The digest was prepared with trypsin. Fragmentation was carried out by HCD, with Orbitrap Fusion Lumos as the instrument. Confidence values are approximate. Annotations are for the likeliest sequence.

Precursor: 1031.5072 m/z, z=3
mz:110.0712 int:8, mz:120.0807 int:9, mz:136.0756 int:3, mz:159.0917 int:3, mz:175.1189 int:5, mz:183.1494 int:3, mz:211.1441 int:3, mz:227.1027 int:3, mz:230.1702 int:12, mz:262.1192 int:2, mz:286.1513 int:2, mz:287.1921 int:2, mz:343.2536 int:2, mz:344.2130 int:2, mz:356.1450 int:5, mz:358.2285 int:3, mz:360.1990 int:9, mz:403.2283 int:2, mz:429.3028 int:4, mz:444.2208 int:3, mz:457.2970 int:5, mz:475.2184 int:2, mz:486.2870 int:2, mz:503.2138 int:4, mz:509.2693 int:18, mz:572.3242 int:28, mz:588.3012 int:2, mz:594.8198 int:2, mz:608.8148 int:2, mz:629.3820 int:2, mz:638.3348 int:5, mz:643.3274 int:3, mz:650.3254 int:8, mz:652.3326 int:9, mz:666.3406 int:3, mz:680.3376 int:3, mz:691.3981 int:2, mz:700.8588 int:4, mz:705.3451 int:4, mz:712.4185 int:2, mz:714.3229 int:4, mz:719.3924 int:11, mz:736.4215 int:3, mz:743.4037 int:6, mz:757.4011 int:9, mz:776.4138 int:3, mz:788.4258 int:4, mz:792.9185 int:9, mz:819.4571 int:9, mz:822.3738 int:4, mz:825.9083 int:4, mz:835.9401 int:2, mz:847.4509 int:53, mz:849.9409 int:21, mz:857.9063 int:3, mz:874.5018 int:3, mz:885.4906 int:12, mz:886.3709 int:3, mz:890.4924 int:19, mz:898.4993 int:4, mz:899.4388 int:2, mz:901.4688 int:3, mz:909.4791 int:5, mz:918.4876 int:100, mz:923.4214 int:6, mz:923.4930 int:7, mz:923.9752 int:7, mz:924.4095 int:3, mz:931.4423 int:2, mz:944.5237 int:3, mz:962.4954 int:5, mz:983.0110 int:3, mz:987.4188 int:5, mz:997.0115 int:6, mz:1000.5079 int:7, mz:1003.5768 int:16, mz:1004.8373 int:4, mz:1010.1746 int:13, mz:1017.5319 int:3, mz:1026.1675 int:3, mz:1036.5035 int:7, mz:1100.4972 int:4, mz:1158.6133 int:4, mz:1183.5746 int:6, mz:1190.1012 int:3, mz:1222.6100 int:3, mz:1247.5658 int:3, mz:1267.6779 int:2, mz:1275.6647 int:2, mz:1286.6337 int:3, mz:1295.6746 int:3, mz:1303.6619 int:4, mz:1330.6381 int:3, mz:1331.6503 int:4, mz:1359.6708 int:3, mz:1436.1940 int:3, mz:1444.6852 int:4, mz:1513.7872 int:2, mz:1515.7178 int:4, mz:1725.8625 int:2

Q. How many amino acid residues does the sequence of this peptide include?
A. A total of 24 residues.

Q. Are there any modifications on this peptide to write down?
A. Yes, record a TMT 6/10/11-plex tag on the N-terminus and oxidation on M22.

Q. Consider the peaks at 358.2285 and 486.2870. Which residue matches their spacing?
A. The spacing of 128.0585 matches glutamine (Q), whose residue mass is 128.0586.

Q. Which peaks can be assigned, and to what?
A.
175.12  y1 +R
714.32  y5
886.37  y7 +GD
987.42  y8 +T
1100.50  y9 +L
1247.57  y10 +F
358.23  b1 +(+229.16)-Q
486.29  b2 +Q
403.23  b4^2+ +YR
1017.53  b6 +PD
509.27  b6^2+
608.81  b8^2+ +QA
1303.66  b9 +S
652.33  b9^2+
700.86  b10^2+ +P
1513.79  b11 +I
757.40  b11^2+
792.92  b12^2+ +A
849.94  b13^2+ +N
997.01  b15^2+ +FF
1190.10  b19^2+
286.15  y2-17
650.33  y5-64
822.37  y7-64
923.42  y8-64
1036.50  y9-64
1183.57  y10-64
1330.64  y11-64
1444.69  y12-64
1515.72  y13-64
1725.86  y15-64
788.43  b4-17
1000.51  b6-17
1286.63  b9-17
643.33  b9-18^2+
1275.66  a9
1010.17  precursor-64^3+
120.08  imm(F)
136.08  imm(Y)
230.17  cleaved tag
924.41  y8-64 isotope
1331.65  y11-64 isotope

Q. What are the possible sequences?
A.
1. (+229.16)-QQYRPDQASPIANFFLTGDYTM(+15.99)QR [99%]